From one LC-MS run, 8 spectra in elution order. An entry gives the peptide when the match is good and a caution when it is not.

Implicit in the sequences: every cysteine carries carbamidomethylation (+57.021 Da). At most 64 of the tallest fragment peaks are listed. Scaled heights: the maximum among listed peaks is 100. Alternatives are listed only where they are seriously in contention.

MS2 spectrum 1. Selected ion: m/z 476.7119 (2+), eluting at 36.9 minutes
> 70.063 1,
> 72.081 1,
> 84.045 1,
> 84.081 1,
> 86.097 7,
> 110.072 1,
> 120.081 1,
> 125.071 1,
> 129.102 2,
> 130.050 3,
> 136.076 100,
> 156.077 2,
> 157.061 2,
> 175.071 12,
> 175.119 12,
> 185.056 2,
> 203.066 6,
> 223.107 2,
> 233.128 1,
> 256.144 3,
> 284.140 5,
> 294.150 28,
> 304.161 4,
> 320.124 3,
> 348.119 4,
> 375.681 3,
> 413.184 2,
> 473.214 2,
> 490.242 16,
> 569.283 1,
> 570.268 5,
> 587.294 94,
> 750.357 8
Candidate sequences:
  DSYPWER (0.99)
Protein: Isochorismatase-like domain-containing protein (SMACR_06694, A0A8S8ZKN8)
Protein's organism: Sordaria macrospora
Ion assignments:
84.05 → Imm-E-H2O
136.08 → Imm-Y
175.07 → a2
175.12 → y1
185.06 → b2-H2O
203.07 → b2
256.14 → int. PW-CO
284.14 → int. PW
294.15 → y4++
304.16 → y2
348.12 → b3-H2O
375.68 → y5++
413.18 → int. PWE
473.21 → y3-NH3
490.24 → y3
569.28 → y4-H2O
570.27 → y4-NH3
587.29 → y4
750.36 → y5

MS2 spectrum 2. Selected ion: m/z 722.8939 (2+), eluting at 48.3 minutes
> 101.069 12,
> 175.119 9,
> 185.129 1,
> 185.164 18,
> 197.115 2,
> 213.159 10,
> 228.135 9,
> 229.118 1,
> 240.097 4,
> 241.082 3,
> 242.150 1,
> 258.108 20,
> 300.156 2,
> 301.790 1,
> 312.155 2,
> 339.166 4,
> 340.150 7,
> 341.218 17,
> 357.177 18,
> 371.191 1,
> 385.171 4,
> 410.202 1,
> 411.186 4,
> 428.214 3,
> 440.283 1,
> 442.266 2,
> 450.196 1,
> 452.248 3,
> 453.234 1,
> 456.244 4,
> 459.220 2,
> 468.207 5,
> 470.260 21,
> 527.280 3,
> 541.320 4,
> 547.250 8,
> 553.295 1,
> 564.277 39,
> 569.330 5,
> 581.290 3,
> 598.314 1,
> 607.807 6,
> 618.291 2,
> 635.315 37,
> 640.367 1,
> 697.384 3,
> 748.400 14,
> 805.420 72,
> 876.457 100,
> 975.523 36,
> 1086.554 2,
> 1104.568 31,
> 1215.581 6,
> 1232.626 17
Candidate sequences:
  IVQEVAGLAPYER (0.99)
Protein: 60S ribosomal protein L36 (SMACR_04580, A0A8S9A4U4)
Protein's organism: Sordaria macrospora
Ion assignments:
175.12 → y1
185.13 → int. LA
185.16 → a2
213.16 → b2
228.14 → int. VQ
229.12 → int. EV
240.10 → int. QE-H2O
242.15 → int. AGL
258.11 → int. QE
300.16 → int. EVA
339.17 → int. VQE-H2O
341.22 → b3
357.18 → int. VQE
428.21 → int. QEVA
442.27 → a4
450.20 → y3-NH3
452.25 → b4-H2O
453.23 → b4-NH3
456.24 → int. VQEV
470.26 → b4
547.25 → y4-NH3
564.28 → y4
569.33 → b5
607.81 → y11-H2O++
618.29 → y5-NH3
635.32 → y5
640.37 → b6
697.38 → b7
748.40 → y6
805.42 → y7
876.46 → y8
975.52 → y9
1086.55 → y10-H2O
1104.57 → y10
1232.63 → y11

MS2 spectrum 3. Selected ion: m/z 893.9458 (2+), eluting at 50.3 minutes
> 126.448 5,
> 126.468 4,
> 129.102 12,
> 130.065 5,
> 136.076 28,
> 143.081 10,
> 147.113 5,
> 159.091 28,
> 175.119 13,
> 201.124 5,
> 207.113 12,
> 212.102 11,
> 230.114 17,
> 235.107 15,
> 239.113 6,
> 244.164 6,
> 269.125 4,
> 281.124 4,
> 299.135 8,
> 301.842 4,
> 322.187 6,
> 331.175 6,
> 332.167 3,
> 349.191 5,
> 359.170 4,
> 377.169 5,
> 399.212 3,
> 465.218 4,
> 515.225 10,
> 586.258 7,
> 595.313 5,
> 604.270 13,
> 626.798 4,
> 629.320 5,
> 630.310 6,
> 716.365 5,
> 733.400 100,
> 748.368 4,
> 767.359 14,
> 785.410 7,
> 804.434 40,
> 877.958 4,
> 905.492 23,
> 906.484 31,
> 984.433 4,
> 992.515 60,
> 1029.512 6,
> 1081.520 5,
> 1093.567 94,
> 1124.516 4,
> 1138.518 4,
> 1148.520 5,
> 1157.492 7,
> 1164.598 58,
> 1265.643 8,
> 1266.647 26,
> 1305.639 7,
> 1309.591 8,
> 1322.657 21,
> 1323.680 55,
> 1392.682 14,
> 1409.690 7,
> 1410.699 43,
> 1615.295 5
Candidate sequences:
  AASFSGTATSTAPSNIFR with an M+1 precursor (0.99)
Protein: RanBD1 domain-containing protein (SMACR_06564, A0A8S8ZUH4)
Protein's organism: Sordaria macrospora
Ion assignments:
143.08 → b2
175.12 → y1
207.11 → int. SF-CO
212.10 → b3-H2O
230.11 → b3
235.11 → int. SF
281.12 → int. PSN-H2O
299.14 → int. PSN
322.19 → y2
359.17 → b4-H2O
604.27 → b7-H2O
716.37 → y6-NH3
733.40 → y6
804.43 → y7
905.49 → y8
992.52 → y9
1093.57 → y10
1164.60 → y11
1265.64 → y12
1266.65 → y12 13C
1305.64 → y13-NH3
1322.66 → y13
1392.68 → y14-NH3
1409.69 → y14
1410.70 → y14 13C

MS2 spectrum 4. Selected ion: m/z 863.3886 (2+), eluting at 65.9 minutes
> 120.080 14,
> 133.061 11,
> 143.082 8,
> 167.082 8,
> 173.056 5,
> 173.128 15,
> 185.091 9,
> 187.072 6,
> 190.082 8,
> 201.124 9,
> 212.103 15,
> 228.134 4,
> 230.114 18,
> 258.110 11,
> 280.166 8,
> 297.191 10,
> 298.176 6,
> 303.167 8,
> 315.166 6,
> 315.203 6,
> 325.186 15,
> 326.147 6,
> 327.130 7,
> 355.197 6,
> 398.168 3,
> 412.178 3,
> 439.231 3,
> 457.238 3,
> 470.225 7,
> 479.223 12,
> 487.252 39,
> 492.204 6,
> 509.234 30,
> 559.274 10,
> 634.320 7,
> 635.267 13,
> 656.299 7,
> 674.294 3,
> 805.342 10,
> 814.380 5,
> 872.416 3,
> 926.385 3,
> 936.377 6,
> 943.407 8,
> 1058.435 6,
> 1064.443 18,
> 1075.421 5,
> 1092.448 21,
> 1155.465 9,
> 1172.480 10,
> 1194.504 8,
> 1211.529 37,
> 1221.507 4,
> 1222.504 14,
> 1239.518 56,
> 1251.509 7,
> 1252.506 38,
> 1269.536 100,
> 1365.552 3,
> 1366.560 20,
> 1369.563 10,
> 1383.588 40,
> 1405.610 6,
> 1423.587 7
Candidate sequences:
  AASINPNDESAFPSLGN + a sodium ion in place of a proton (+21.982 Da) (site open) (0.90)
Protein: Hyaluronan/mRNA-binding protein domain-containing protein (SMACR_05296, A0A8S8ZNC7)
Protein's organism: Sordaria macrospora
Ion assignments:
120.08 → Imm-F
133.06 → y1
143.08 → b2
167.08 → int. PS-H2O
173.06 → y2-NH3
173.13 → int. SI-CO
185.09 → int. PS
190.08 → y2
201.12 → int. SI
212.10 → b3-H2O
228.13 → int. IN
230.11 → b3
280.17 → int. PSL-H2O
298.18 → int. PSL
303.17 → y3
315.17 → int. SIN
325.19 → b4-H2O
326.15 → int. NPN
327.13 → int. PND
355.20 → int. PSLG
439.23 → b5-H2O
457.24 → b5
470.23 → y5-NH3
487.25 → y5
634.32 → y6
926.39 → y9-NH3
943.41 → y9
1058.44 → y10
1075.42 → b11-NH3
1092.45 → b11
1155.47 → y11-NH3
1172.48 → y11
1211.53 → a12
1221.51 → b12-H2O
1222.50 → b12-NH3
1239.52 → b12
1251.51 → y12-H2O
1252.51 → y12-NH3
1269.54 → y12
1365.55 → y13-H2O
1366.56 → y13-NH3
1383.59 → y13
1405.61 → b14-H2O
1423.59 → b14

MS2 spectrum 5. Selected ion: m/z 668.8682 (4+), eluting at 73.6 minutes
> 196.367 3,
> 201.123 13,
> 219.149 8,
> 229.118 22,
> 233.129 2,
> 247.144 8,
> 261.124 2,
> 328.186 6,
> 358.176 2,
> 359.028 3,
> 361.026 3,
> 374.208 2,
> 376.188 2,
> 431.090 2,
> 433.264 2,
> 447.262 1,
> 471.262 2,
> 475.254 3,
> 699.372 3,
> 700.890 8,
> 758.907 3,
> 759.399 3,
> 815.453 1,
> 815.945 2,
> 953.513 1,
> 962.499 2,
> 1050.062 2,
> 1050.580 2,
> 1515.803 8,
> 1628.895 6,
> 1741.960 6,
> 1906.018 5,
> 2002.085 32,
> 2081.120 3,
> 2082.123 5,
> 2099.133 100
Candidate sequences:
  VEVFVPPYLLN[Deamidated]GKPRPSFTLQNR (0.90)
Protein: WSC domain-containing protein (SMACR_04850, A0A8S8ZXU5)
Protein's organism: Sordaria macrospora
Ion assignments:
201.12 → a2
219.15 → int. VF-CO
229.12 → b2
233.13 → int. PY-CO
247.14 → int. VF
261.12 → int. PY
328.19 → b3
358.18 → int. PPY
374.21 → int. PYL
376.19 → int. EVF
447.26 → a4
471.26 → int. PPYL
475.25 → b4
699.37 → int. PPYLLN[Deamidated]
700.89 → y12++
815.45 → y21+++
962.50 → y8
1050.06 → y18++
1515.80 → y13
1628.90 → y14
1741.96 → y15
2002.09 → y17
2081.12 → y18-H2O
2082.12 → y18-NH3
2099.13 → y18

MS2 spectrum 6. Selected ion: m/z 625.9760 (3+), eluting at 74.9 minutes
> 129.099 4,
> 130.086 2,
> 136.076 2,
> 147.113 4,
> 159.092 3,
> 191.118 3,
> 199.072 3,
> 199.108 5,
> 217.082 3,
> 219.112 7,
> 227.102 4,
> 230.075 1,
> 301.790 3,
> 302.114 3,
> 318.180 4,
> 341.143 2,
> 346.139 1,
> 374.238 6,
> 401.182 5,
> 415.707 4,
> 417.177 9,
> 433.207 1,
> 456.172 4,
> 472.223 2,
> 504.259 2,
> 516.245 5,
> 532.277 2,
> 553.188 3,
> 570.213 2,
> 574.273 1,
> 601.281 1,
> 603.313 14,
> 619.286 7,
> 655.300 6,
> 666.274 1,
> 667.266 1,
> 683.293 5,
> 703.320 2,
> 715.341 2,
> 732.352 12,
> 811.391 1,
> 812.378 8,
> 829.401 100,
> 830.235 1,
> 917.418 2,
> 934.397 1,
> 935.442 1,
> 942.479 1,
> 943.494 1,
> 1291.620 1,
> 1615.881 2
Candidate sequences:
  FAVWDVSEIPENDNLK (0.99)
Protein: Pyrroloquinoline quinone-dependent pyranose dehydrogenase beta-propeller domain-containing protein (SMACR_09305, A0A8S8ZWW0)
Protein's organism: Sordaria macrospora
Ion assignments:
130.09 → y1-NH3
147.11 → y1
159.09 → Imm-W
191.12 → a2
199.07 → int. SE-H2O
199.11 → int. PE-CO
217.08 → int. SE
219.11 → b2
227.10 → int. PE
230.08 → int. ND
302.11 → int. WD
318.18 → b3
341.14 → int. PEN
374.24 → y3
401.18 → int. VWD
456.17 → int. PEND
504.26 → b4
570.21 → int. PENDN
601.28 → b5-H2O
603.31 → y5
619.29 → b5
683.29 → int. PENDNL
732.35 → y6
811.39 → y7-H2O
812.38 → y7-NH3
829.40 → y7
942.48 → y8

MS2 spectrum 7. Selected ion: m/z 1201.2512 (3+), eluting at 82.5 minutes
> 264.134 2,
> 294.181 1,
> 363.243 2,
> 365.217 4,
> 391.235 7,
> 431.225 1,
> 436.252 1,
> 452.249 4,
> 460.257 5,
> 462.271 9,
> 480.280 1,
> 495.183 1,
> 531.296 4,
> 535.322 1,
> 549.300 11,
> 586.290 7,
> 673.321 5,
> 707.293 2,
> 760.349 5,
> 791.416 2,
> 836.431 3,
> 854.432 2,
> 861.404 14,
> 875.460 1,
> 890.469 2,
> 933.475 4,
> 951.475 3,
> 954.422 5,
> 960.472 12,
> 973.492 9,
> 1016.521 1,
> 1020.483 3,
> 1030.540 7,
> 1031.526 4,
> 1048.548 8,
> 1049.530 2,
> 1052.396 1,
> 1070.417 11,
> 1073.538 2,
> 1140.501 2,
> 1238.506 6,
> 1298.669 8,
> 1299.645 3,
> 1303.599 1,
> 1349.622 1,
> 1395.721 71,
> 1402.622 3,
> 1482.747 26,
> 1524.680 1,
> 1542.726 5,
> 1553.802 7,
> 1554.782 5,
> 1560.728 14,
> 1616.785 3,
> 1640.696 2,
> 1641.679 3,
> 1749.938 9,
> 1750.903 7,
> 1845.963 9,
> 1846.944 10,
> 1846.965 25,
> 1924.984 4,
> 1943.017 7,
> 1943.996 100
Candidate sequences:
  EEANS[Phospho]PPPPAPAYVASPPPVASPPQIVTSSPNAER (0.80)
Ion assignments:
294.18 → int. PPV
365.22 → int. PPVA
391.24 → int. PPPV
431.23 → int. PAYV
436.25 → int. PPQI
452.25 → int. PPVAS
460.26 → int. PPPPA
462.27 → int. PPPVA
535.32 → int. PPQIV
549.30 → int. PPPVAS
586.29 → y5
673.32 → y6
707.29 → b7-H3PO4
760.35 → y7
861.40 → y8
875.46 → y17++
960.47 → y9
1052.40 → b10-H2O
1070.42 → b10
1073.54 → y10
1238.51 → b12
1298.67 → y12
1303.60 → b13-H3PO4
1395.72 → y13
1482.75 → y14
1553.80 → y15
1560.73 → b16-H3PO4
1640.70 → b16-H2O
1641.68 → b16-NH3
1749.94 → y17
1846.97 → y18
1944.00 → y19

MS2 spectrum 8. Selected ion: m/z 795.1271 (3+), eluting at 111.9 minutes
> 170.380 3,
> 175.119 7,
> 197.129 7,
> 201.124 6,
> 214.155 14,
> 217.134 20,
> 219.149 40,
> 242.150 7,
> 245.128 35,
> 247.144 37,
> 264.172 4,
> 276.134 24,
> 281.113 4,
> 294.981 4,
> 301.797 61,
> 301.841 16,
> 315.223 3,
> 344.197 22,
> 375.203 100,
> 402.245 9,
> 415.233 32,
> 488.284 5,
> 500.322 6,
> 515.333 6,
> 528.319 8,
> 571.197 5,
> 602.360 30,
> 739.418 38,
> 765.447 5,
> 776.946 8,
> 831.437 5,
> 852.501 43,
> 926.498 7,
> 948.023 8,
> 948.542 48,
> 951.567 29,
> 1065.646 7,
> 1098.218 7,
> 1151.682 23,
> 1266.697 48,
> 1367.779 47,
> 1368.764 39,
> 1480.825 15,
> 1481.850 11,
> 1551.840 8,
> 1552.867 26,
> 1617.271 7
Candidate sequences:
  VFQIPFVALTDSLVLHSIVQR with an M+1 precursor (0.99)
Protein: Oxidoreductase (SMACR_07984, A0A8S8ZMN3)
Protein's organism: Sordaria macrospora
Ion assignments:
175.12 → y1
201.12 → int. SL
214.16 → int. QI-CO
217.13 → int. PF-CO
219.15 → a2
242.15 → int. QI
245.13 → int. PF
247.14 → b2
276.13 → int. FQ
344.20 → int. PFV
375.20 → b3
402.25 → y3
415.23 → int. PFVA
488.28 → b4
515.33 → y4
528.32 → int. PFVAL
602.36 → y5
739.42 → y6
852.50 → y7
948.02 → y17++
951.57 → y8
1151.68 → y10
1266.70 → y11
1367.78 → y12
1480.83 → y13

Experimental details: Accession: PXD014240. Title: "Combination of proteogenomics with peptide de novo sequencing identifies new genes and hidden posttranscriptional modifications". The sample was prepared from Sordaria macrospora. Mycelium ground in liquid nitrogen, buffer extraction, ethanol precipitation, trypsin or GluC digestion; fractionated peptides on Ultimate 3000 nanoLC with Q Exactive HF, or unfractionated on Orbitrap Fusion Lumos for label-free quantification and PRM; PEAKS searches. Sample conditions: strain: R19027 (wild type); genotype: wild type; genome: PRJNA391581; material: mycelium; time: 7 days; medium: BMM liquid medium; method: trypsin digestion, pH 8. Digestion: trypsin.